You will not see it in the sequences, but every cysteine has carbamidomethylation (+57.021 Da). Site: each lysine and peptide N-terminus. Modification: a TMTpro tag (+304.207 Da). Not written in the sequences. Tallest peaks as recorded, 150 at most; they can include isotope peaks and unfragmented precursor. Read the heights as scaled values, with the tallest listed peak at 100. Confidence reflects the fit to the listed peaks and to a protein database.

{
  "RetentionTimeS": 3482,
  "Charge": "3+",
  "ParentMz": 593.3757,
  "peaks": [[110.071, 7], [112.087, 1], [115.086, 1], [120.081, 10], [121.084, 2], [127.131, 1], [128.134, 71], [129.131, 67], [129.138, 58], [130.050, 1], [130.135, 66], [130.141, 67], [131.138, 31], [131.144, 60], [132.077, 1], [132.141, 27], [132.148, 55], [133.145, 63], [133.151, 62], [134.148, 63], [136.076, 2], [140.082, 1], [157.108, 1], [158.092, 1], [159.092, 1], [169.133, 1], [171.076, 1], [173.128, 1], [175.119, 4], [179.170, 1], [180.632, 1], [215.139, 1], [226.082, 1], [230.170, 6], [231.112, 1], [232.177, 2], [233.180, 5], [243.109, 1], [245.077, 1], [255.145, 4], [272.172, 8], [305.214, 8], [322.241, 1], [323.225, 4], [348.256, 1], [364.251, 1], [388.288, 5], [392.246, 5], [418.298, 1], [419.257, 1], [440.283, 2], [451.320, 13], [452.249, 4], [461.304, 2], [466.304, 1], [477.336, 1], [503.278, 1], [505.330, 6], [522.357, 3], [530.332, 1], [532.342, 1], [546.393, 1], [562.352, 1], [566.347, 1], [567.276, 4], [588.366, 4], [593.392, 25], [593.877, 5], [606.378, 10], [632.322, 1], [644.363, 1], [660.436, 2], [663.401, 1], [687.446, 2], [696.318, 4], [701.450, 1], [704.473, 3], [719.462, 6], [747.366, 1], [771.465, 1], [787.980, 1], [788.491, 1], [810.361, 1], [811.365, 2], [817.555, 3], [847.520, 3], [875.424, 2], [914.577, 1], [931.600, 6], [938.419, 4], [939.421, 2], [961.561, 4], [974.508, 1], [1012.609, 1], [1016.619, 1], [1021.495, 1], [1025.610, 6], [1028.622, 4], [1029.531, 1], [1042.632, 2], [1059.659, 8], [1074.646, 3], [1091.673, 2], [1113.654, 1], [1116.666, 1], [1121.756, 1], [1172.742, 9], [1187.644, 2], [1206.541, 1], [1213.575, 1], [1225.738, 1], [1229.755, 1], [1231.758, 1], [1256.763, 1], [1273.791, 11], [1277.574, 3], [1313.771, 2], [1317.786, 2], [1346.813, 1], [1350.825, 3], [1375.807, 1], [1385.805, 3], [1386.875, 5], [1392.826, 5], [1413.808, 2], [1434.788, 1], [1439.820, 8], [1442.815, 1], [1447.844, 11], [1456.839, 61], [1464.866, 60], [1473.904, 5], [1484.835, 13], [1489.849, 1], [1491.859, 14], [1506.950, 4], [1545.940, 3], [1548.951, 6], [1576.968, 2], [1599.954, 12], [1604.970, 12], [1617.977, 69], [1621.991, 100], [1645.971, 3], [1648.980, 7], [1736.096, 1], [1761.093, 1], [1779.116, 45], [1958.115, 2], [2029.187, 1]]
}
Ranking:
1) SLTLQNLKPR: 0.99
Mods: only the fixed ones
Formula: C67[13C]14H142N18[15N]4O21
Calculated mass: 1777.1071 Da
Intensity explained: 56%
Bond coverage: 9 of 9
Taxon: Rattus norvegicus
Observed mass: 1777.105 Da
Interpreted peaks: 112.087 immonium R-17 | 127.131 reporter ion | 128.134 reporter ion | 129.131 reporter ion | 129.138 reporter ion | 130.135 reporter ion | 130.141 reporter ion | 131.138 reporter ion | 131.144 reporter ion | 132.141 reporter ion | 132.148 reporter ion | 133.145 reporter ion | 133.151 reporter ion | 134.148 reporter ion | 157.108 y1-18 | 158.092 y1-17 | 175.119 y1 | 255.145 y2-17 | 272.172 y2 | 305.214 intact tag | 364.251 a1 | 392.246 b1 | 466.304 y5(2+) | 477.336 a2 | 505.330 b2 | 530.332 y6(2+) | 588.366 b3-18 | 606.378 b3 | 687.446 y3-17 | 701.450 b4-18 | 704.473 y3 | 719.462 b4 | 817.555 y4 | 847.520 b5 | 914.577 y5-17 | 931.600 y5 | 961.561 b6 | 1042.632 y6-17 | 1059.659 y6 | 1074.646 b7 | 1172.742 y7 | 1256.763 y8-17 | 1273.791 y8 | 1386.875 y9 | 1506.950 b8

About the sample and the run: Material from Rattus norvegicus was analysed. Enzyme used for proteolysis: trypsin. These spectra were measured on Q Exactive HF.